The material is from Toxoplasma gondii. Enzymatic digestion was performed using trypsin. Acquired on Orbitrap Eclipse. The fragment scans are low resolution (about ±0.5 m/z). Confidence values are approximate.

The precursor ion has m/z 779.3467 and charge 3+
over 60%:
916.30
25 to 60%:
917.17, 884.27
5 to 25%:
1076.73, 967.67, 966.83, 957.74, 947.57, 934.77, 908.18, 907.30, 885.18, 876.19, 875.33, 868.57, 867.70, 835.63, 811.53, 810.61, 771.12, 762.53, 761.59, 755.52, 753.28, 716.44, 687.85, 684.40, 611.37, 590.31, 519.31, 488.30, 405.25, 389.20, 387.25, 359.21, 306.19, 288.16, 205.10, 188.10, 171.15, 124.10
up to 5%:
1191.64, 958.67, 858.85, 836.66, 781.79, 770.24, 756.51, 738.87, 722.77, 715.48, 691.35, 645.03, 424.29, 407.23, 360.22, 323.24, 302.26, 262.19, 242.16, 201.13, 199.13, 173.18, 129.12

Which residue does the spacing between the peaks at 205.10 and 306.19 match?
A difference of 101.09 is observed; it matches threonine (T), residue mass 101.05.

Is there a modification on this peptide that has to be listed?
Modified: yes (oxidation on M2 and oxidation on M10).

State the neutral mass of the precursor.
In daltons, 2335.018, from (m/z − 1.00728) × 3.

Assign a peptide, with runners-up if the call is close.
GM(ox)TVTPPQAM(ox)VDEHGYANNGSK
Confidence: 99%

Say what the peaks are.
916.30 y17++, 867.70 y16++, 966.83 y18++ or b18++, 288.16 b3-H2O, 306.19 b3, 611.37 y17+++, 205.10 b2, 907.30 y17-H2O++ or y17-NH3++, 387.25 b4-H2O or y4-H2O, 590.31 y6, 488.30 b5-H2O, 519.31 y5, 753.28 y7, 947.57 y9, 129.12 y1-H2O, 1191.64 y11

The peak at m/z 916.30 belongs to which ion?
m/z 916.30 represents y17++, namely the last 17 residues (PPQAMVDEHGYANNGSK), charge 2+.

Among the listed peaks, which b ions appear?
b2 and b3.

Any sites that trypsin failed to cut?
Zero.

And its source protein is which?
Uncharacterized protein (TGME49_263320, A0A125YZ15), residues 355 to 376.